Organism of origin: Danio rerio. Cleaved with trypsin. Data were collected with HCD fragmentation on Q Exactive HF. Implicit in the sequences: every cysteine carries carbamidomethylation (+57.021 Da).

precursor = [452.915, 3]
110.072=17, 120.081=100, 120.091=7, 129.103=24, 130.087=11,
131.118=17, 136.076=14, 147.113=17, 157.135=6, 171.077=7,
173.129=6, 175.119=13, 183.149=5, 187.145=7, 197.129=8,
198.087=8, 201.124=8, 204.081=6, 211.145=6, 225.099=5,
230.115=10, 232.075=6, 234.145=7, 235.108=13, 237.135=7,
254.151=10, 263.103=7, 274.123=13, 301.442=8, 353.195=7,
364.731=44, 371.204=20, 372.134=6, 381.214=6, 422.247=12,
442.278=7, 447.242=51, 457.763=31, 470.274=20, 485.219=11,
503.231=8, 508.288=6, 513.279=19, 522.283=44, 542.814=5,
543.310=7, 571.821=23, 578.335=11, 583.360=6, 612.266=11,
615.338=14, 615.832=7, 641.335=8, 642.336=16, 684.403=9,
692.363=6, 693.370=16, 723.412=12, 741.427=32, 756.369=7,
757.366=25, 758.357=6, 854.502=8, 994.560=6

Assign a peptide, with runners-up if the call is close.
LCAGTIGTIVHSK (prob. 0.99)

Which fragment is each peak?
Imm-H: 110.072
y1-H2O+: 129.103
y1-NH3+: 130.087
y1+: 147.113
internal AGT: 230.115
y2+: 234.145
b2+: 274.123
y3-H2O+: 353.195
y3+: 371.204
prec-NH3+++: 447.242
y4+: 470.274
b5-H2O+: 485.219
b5+: 503.231
y5+: 583.360
y6+: 684.403
y7-H2O+: 723.412
y7+: 741.427
b8-H2O+: 756.369

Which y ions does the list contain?
y1, y2, y3, y4, y5, y6 and y7.

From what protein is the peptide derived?
Mitochondrial carrier homolog 2 (mtch2, Q9PUL9), residues 78 to 90.

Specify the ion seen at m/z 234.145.
Peak m/z 234.145 -> y2+: the last 2 residues (SK), charge 1+.